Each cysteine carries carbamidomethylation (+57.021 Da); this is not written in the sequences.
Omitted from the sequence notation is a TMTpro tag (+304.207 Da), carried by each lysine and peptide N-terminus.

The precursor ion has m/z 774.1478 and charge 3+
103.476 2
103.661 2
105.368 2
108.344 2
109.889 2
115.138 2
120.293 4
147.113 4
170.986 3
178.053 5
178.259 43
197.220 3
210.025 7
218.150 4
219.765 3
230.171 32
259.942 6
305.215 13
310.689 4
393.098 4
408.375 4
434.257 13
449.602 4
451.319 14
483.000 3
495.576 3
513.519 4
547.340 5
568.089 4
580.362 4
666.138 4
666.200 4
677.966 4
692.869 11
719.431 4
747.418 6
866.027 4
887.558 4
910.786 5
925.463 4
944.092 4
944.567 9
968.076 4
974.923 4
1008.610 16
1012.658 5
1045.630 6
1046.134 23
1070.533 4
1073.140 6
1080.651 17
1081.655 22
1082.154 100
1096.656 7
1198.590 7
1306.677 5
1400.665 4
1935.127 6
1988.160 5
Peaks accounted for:
451.319: y1 +K
580.362: y2 +E
1012.658: y3 +K
887.558: y7++
944.092: y8++ +L
434.257: b1 +E
547.340: b2 +L
747.418: b4 +AE
305.215: cleaved tag
Peptide matches: {"ELAEKEKEK": "90%"}
Chemical formula: C79[13C]28H182N16[15N]8O30 | Calculated mass: 2319.4156 Da | Bonds covered: 6 of 8 | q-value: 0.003 | Protein: Moesin (Msn, P26041) | Residues: 331-339 | Precursor neutral mass: 2319.422 Da | Order taken from the database: A3-E4, K5-E6

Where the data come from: In terms of species, the sample is from Mus musculus. The sample: material: heart. Enzyme: trypsin. Tandem mass spectra were obtained on Orbitrap Fusion Lumos by means of HCD fragmentation.